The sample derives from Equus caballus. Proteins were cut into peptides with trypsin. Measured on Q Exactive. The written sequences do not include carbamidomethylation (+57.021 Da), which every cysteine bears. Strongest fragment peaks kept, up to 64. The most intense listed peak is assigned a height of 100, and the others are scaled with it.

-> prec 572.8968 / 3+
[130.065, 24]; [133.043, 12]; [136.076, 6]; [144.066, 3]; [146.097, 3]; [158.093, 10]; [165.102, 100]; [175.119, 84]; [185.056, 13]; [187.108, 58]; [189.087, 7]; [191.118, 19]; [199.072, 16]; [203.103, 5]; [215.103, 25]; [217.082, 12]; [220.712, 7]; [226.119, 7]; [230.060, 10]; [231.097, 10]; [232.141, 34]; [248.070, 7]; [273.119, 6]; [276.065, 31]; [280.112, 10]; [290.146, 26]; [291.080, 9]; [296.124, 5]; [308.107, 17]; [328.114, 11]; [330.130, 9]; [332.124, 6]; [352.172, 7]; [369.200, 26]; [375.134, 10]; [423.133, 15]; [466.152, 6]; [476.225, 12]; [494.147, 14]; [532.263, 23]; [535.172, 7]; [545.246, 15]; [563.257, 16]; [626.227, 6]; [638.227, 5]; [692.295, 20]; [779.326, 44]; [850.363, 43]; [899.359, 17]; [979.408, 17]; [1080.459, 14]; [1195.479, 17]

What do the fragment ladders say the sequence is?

Precursor at m/z 572.8968 and 3+, hence neutral mass 1715.669 Da.

The y ions, taken from the C-terminus, build up from water plus a proton (19.018):
y1 175.119: +156.101 = R
y2 232.141: +57.022 = G
y3 369.200: +137.059 = H
y4 532.263: +163.063 = Y
y5 692.295: +160.032 = C(+57.02)
y6 779.326: +87.031 = S
y7 850.363: +71.037 = A
y8 979.408: +129.045 = E
y9 1080.459: +101.051 = T
y10 1195.479: +115.020 = D
Spacing between the final y ion and MH+: 521.20 = a gap (residues unknown)

b ions: N-terminus first, starting mass one proton (1.007):
b2 308.107: +307.100 = tentatively C(+57.02) + F, order unknown
b3 423.133: +115.026 = D

Between the cleavages of b 423.133 and y 1195.479, by the precursor mass: 99.07 = V

Combined: [307.100 Da]DVDTEASCYHGR. These steps give only the mass of each gap.

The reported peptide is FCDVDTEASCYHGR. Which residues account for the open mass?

FC[Carbamidomethyl] accounts for the 307.100 gap (calc. 307.099).
Peptide mass: 1715.667 Da (calculated).

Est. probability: 99%
Explained peaks:
C(cam) immonium	133.043
Y immonium	136.076
y1-NH3	158.093
y1	175.119
int DV-CO	187.108
int DT-CO	189.087
int DT-H2O	199.072
int TE-CO	203.103
int DV	215.103
int DT	217.082
int SC-H2O	230.060
int TE	231.097
y2	232.141
int SC	248.070
int CD	276.065
a2	280.112
b2	308.107
int DVD	330.130
y3-NH3	352.172
y3	369.200
int CDV	375.134
b3	423.133
y4	532.263
y5	692.295
y6	779.326
y7	850.363
y8	979.408
y9	1080.459
y10	1195.479